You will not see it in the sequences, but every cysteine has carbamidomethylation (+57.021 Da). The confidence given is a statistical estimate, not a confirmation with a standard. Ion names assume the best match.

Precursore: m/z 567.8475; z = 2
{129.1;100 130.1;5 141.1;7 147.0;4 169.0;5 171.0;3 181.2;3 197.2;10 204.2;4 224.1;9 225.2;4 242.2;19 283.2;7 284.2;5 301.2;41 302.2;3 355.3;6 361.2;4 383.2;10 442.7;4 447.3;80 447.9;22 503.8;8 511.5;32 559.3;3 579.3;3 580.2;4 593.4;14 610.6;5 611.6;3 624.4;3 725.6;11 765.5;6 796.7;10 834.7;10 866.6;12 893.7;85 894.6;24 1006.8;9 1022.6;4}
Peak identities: [(204.2, "y2 +GK"), (301.2, "y3 +P"), (511.5, "y5 +PL"), (610.6, "y6 +V"), (725.6, "y7 +D"), (796.7, "y8 +A"), (893.7, "y9 +P"), (447.3, "y9²⁺"), (1006.8, "y10 +L"), (503.8, "y10²⁺"), (242.2, "b2 +KL"), (624.4, "b6"), (834.7, "b8 +PL"), (129.1, "y1-H2O"), (593.4, "y6-NH3"), (224.1, "b2-H2O"), (894.6, "y9+i")]
Sequence: KLPADVPLPGK - 0.99
Theoretical neutral mass: 1133.6808 Da | Mass error: -0.4 ppm | Bonds covered: 8 of 10 | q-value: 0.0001 | From protein: Large ribosomal subunit protein uL3 (rplC, A9W4Q1) | Protein positions: 211-221

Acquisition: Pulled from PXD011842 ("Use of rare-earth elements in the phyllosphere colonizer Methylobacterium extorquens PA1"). The sample originates from Methylorubrum extorquens PA1. Recorded for this sample: strain: PA1; material: bacterial cells. The proteins underwent trypsin digestion. Precursors were fragmented using HCD; instrument: Orbitrap Fusion. Expect fragment mass errors of up to 0.5 m/z.